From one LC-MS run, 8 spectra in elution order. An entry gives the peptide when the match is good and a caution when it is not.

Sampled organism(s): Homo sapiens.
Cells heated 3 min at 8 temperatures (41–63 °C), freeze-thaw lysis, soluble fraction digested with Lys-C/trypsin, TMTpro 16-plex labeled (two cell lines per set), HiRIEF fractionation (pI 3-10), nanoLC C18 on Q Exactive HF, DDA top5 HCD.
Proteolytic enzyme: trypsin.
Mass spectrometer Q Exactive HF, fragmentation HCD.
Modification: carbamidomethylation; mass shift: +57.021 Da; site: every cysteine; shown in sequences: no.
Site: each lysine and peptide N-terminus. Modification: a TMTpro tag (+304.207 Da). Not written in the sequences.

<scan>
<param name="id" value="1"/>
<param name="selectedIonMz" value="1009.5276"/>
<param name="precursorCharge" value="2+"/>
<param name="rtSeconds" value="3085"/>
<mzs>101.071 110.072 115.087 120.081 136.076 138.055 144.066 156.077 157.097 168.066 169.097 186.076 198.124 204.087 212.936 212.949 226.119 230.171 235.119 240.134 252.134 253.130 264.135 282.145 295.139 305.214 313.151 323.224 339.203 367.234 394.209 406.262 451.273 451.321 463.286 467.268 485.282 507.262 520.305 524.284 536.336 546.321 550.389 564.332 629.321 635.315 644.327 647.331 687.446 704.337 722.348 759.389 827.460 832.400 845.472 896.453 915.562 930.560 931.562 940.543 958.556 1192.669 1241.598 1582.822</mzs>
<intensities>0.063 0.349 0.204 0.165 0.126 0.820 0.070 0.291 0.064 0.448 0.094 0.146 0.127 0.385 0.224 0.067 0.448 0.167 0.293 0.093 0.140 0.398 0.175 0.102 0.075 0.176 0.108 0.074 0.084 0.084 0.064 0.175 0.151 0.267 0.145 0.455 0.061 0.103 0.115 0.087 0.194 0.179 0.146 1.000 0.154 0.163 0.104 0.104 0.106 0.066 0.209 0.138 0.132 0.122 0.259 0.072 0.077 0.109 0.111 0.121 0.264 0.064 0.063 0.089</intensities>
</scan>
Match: no peptide assigned

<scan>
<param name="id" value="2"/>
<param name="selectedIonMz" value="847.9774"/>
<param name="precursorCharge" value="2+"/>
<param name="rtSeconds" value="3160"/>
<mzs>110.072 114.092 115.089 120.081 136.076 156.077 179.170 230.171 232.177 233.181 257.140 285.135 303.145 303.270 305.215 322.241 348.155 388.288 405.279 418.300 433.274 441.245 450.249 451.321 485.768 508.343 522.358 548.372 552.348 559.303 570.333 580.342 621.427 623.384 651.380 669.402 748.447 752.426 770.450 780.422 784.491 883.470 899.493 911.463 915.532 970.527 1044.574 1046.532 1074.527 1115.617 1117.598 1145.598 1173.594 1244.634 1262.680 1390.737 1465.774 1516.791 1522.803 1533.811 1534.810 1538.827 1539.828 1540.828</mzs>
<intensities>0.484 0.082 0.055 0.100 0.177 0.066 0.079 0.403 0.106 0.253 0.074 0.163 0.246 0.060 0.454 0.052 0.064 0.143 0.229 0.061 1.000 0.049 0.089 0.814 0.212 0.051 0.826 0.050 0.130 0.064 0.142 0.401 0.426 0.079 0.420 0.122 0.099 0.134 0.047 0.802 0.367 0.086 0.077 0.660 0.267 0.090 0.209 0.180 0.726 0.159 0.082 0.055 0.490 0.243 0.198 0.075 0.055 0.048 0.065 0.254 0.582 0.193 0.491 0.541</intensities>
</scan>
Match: QFAEMYVAK
Probability: 99%
Explained intensity: 63%
Backbone bonds with an ion: 8 of 8
From protein: Elongation factor 2 (EEF2, P13639)
Position in protein: 227-235
Species: Homo sapiens
Peaks accounted for:
- 120.081: immonium F
- 136.076: immonium Y
- 305.215: whole tag
- 348.155: FAE internal
- 405.279: a1
- 433.274: b1
- 451.321: y1
- 522.358: y2
- 552.348: a2
- 580.342: b2
- 621.427: y3
- 623.384: a3
- 651.380: b3
- 752.426: a4
- 780.422: b4
- 784.491: y4
- 883.470: a5
- 911.463: b5
- 915.532: y5
- 1044.574: y6
- 1046.532: a6
- 1074.527: b6
- 1115.617: y7
- 1145.598: a7
- 1173.594: b7
- 1244.634: b8
- 1262.680: y8

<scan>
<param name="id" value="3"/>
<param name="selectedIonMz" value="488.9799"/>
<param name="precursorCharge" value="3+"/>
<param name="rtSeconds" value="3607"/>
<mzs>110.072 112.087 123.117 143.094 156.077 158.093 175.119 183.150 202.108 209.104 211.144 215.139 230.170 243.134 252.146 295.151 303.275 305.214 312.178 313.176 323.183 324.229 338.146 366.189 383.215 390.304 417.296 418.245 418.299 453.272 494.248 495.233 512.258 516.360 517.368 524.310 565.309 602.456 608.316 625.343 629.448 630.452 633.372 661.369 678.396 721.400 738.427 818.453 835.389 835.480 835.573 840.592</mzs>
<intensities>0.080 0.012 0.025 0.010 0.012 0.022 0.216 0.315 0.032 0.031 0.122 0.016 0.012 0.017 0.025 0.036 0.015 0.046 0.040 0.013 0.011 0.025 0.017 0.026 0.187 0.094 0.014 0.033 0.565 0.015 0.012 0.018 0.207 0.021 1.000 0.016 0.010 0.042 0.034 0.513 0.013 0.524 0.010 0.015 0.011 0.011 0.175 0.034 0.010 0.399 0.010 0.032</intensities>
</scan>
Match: LVIPILEAHR
Probability: 99%
Explained intensity: 95%
Backbone bonds with an ion: 9 of 9
From protein: Dedicator of cytokinesis protein 8 (DOCK8, Q8NF50)
Position in protein: 1754-1763
Species: Homo sapiens
Peaks accounted for:
- 110.072: immonium H
- 112.087: immonium R-NH3
- 158.093: y1-NH3
- 175.119: y1
- 183.150: IP-CO internal
- 209.104: AH internal
- 211.144: IP internal
- 215.139: LE-CO internal
- 243.134: LE internal
- 295.151: y2-NH3
- 305.214: whole tag
- 312.178: y2
- 313.176: y5^2
- 324.229: IPI internal
- 338.146: EAH internal
- 366.189: y3-NH3
- 383.215: y3
- 390.304: a1
- 418.245: y7^2
- 418.299: b1
- 453.272: PILE internal
- 494.248: y4-H2O
- 495.233: y4-NH3
- 512.258: y4
- 517.368: b2
- 524.310: PILEA internal
- 602.456: a3
- 608.316: y5-NH3
- 625.343: y5
- 630.452: b3
- 661.369: PILEAH internal
- 721.400: y6-NH3
- 738.427: y6
- 818.453: y7-NH3
- 835.480: y7
- 840.592: b5

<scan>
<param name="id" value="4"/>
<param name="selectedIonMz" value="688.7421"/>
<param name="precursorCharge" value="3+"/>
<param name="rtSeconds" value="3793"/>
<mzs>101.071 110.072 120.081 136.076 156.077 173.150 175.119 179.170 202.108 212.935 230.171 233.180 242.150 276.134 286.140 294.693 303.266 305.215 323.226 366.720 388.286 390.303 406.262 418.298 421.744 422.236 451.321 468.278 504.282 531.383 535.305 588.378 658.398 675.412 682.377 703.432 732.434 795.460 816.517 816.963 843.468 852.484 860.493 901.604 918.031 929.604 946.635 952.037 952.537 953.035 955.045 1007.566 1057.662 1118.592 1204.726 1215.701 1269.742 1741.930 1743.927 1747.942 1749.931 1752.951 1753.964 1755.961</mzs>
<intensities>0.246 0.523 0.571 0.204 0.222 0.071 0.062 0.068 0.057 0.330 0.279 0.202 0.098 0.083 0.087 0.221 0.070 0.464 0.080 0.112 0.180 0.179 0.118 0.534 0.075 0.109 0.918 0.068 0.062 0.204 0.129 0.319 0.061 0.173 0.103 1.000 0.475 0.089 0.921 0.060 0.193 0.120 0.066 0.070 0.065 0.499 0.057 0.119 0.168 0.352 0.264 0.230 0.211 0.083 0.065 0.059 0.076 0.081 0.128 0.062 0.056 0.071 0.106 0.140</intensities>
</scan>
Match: IIGDLLQFQGSHK
Probability: 99%
Explained intensity: 67%
Backbone bonds with an ion: 11 of 12
From protein: Proteasome activator complex subunit 4 (PSME4, Q14997)
Position in protein: 896-908
Species: Homo sapiens
Peaks accounted for:
- 101.071: immonium Q
- 110.072: immonium H
- 120.081: immonium F
- 242.150: LQ internal
- 276.134: QF internal
- 286.140: IGD internal
- 294.693: y2^2
- 305.215: whole tag
- 366.720: y4^2
- 390.303: a1
- 418.298: b1
- 421.744: y5-H2O^2
- 422.236: y5-NH3^2
- 451.321: y1
- 504.282: y6^2
- 531.383: b2
- 588.378: y2
- 675.412: y3
- 703.432: b4
- 732.434: y4
- 816.517: b5
- 843.468: y5-NH3
- 860.493: y5
- 901.604: a6
- 929.604: b6
- 1007.566: y6
- 1057.662: b7
- 1118.592: y7-NH3
- 1204.726: b8

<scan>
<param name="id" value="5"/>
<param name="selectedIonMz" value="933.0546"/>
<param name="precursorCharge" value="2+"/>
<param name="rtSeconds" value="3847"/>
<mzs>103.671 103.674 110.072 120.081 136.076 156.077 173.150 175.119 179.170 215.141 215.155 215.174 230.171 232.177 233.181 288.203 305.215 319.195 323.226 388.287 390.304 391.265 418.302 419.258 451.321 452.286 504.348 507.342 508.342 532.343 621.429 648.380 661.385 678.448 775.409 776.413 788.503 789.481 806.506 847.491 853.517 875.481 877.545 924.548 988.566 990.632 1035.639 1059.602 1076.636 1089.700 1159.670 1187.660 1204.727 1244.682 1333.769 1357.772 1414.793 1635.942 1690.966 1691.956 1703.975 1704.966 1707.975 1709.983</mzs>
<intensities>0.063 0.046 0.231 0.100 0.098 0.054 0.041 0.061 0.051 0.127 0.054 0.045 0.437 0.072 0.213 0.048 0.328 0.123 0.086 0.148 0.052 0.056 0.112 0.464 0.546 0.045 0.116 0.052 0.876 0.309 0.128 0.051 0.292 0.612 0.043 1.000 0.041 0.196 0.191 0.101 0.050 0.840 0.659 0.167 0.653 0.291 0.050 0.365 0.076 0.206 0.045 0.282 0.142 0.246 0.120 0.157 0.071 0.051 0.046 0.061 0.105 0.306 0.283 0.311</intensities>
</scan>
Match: NIEDVIAQGIGK
Probability: 99%
Explained intensity: 71%
Backbone bonds with an ion: 11 of 11
From protein: Large ribosomal subunit protein P2 (RPLP2, P05387)
Position in protein: 50-61
Species: Homo sapiens
Peaks accounted for:
- 305.215: whole tag
- 391.265: a1
- 419.258: b1
- 451.321: y1
- 504.348: a2
- 508.342: y2
- 532.343: b2
- 621.429: y3
- 661.385: b3
- 678.448: y4
- 776.413: b4
- 789.481: y5-NH3
- 806.506: y5
- 847.491: a5
- 875.481: b5
- 877.545: y6
- 924.548: precursor-NH3^2
- 988.566: b6
- 990.632: y7
- 1059.602: b7
- 1089.700: y8
- 1159.670: a8
- 1187.660: b8
- 1204.727: y9
- 1244.682: b9
- 1333.769: y10
- 1357.772: b10
- 1414.793: b11

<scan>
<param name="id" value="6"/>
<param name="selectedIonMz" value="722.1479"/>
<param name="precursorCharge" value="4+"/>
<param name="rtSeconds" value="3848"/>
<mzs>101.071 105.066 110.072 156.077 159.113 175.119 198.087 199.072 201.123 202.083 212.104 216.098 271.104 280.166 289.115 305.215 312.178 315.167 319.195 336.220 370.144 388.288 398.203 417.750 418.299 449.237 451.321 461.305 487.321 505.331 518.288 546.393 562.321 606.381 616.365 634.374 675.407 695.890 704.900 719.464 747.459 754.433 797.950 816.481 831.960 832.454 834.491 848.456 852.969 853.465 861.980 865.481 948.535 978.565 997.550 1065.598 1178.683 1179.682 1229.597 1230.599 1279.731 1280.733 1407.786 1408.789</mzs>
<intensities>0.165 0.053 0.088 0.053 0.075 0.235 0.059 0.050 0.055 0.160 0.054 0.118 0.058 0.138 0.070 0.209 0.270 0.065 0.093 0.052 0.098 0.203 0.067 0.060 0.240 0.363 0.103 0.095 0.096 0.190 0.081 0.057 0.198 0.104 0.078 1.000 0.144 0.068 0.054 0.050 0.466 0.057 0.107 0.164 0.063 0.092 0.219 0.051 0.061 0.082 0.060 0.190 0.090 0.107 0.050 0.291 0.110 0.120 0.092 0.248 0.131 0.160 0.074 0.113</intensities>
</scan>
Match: no reliable match

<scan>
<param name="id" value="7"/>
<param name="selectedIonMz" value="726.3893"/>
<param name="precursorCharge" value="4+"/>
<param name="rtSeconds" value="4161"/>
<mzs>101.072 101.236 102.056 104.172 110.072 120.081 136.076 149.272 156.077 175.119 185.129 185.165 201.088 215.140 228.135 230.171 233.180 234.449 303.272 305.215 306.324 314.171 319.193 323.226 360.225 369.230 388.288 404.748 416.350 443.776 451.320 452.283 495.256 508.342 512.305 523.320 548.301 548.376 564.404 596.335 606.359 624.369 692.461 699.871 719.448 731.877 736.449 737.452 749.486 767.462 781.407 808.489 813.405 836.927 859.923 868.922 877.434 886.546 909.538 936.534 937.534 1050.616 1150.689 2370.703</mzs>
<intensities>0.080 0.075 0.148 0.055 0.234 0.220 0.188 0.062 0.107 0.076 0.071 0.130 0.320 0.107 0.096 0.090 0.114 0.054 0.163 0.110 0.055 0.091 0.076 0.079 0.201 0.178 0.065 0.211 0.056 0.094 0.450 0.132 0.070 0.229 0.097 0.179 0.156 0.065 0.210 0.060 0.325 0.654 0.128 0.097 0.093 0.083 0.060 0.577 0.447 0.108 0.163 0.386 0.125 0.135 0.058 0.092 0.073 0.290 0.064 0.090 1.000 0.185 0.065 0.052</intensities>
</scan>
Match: FATLAELVQYYM[+15.9949]EHHGQLK
Probability: 99%
Explained intensity: 71%
Backbone bonds with an ion: 16 of 18
From protein: Tyrosine-protein phosphatase non-receptor type 11 (PTPN11, Q06124)
Position in protein: 71-89
Species: Homo sapiens
Peaks accounted for:
- 101.072: immonium Q
- 102.056: immonium E
- 110.072: immonium H
- 120.081: immonium F
- 136.076: immonium Y
- 185.129: LA internal
- 201.088: AE internal
- 215.140: TL internal
- 228.135: VQ internal
- 305.215: whole tag
- 314.171: LAE internal
- 443.776: y5^2
- 451.320: y1
- 452.283: b1
- 512.305: y6^2
- 523.320: b2
- 564.404: y2
- 606.359: b3-H2O
- 624.369: b3
- 692.461: y3
- 719.448: b4-H2O
- 731.877: y9^2
- 737.452: b4
- 749.486: y4
- 781.407: y10-CH4SO^2
- 808.489: b5
- 813.405: y10^2
- 868.922: y11-NH3^2
- 877.434: y11^2
- 886.546: y5
- 909.538: a6
- 937.534: b6
- 1050.616: b7

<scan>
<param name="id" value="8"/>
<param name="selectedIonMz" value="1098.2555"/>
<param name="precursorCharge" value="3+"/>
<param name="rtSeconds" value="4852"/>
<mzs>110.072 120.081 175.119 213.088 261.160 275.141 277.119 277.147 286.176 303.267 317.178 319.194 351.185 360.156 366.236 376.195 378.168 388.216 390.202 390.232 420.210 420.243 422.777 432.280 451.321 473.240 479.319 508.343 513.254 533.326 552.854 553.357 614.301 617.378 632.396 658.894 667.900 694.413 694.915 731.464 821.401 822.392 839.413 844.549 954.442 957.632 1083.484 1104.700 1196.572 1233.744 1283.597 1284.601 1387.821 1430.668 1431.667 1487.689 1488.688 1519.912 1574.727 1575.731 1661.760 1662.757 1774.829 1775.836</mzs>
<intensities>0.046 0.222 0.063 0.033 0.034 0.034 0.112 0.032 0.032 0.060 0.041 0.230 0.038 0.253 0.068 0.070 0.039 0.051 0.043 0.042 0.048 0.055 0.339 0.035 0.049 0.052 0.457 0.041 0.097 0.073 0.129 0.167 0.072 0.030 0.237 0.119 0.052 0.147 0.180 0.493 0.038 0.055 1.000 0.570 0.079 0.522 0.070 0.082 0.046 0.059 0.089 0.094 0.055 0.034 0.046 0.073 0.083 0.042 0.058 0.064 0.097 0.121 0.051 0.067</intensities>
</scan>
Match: DLVVLLFETALLSSGFSLEDPQTHSNR
Probability: 99%
Explained intensity: 69%
Backbone bonds with an ion: 22 of 26
From protein: Heat shock protein HSP 90-beta (HSP90AB1, P08238)
Position in protein: 653-679
Species: Homo sapiens
Peaks accounted for:
- 110.072: immonium H
- 120.081: immonium F
- 175.119: y1
- 213.088: DP internal
- 261.160: LF internal
- 277.119: FE internal
- 286.176: TAL internal
- 360.156: FET-H2O internal
- 376.195: y3
- 378.168: FET internal
- 390.202: LFE internal
- 420.210: y7^2
- 420.243: b1
- 513.254: y4
- 533.326: b2
- 614.301: y5
- 632.396: b3
- 731.464: b4
- 821.401: y7-H2O
- 822.392: y7-NH3
- 839.413: y7
- 844.549: b5
- 954.442: y8
- 957.632: b6
- 1083.484: y9
- 1104.700: b7
- 1196.572: y10
- 1233.744: b8
- 1283.597: y11
- 1284.601: y11 isotope
- 1387.821: b10-H2O
- 1430.668: y12
- 1431.667: y12 isotope
- 1487.689: y13
- 1488.688: y13 isotope
- 1574.727: y14
- 1575.731: y14 isotope
- 1661.760: y15
- 1662.757: y15 isotope
- 1774.829: y16
- 1775.836: y16 isotope